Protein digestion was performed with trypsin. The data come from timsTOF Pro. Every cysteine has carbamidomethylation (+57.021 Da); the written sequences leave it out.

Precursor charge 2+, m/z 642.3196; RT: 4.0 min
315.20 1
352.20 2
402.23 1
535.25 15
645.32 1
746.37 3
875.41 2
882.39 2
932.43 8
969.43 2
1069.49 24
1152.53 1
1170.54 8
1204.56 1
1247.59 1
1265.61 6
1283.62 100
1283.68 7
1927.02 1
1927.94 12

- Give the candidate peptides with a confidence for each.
  * ITHGETGGESPAK (0.90)

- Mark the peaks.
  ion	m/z
prec	1283.62
y(11)	1069.49
y(11)(2+)	535.25
y(10)	932.43
y(12)	1170.54
y(8)	746.37
y(9)	875.41
b(10)	969.43
b(3)	352.20
b(9)	882.39
y(4)	402.23
y(7)	645.32
y(3)	315.20
y(12)-H2O	1152.53